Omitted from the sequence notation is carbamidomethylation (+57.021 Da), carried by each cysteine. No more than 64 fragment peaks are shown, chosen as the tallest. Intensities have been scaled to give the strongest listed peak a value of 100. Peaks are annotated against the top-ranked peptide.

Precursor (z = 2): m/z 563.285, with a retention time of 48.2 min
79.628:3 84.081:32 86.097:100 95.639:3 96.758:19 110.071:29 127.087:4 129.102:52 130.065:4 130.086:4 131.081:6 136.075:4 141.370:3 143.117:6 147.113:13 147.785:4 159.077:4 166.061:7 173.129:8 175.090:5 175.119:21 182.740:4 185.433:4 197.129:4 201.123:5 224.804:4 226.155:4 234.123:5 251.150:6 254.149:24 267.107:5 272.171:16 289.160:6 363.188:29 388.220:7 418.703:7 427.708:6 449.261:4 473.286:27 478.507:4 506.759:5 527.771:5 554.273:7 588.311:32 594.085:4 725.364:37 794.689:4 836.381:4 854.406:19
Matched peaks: 175.119 y1 +R, 289.160 y2 +N, 473.286 y4 +AI, 588.311 y5 +D, 725.364 y6 +H, 363.188 y6++, 854.406 y7 +E, 427.708 y7++, 527.771 y9++ +SI, 159.077 b2 +AS, 418.703 y7-H2O++, 254.149 b3-H2O, 131.081 a2, 554.273 precursor-H2O++, 173.129 internal SI-CO, 201.123 internal SI, 267.107 internal EH, 86.097 L/I immonium, 110.071 H immonium
Interpretation: ASIEHDAINR (high, 99%)
Intensity explained: 61%; Bonds covered: 8 of 9; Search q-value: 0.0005; Source protein: Uncharacterized protein (TRIADDRAFT_24598, B3RUE9); Residues: 475-484; Order not fixed by the main ion series: A7-I8

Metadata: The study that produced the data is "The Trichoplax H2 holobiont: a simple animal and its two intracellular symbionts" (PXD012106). Sample: Trichoplax sp. H2. Sample conditions: material: whole animals. Enzymatic digestion was performed using trypsin. Data were collected with HCD fragmentation on Q Exactive.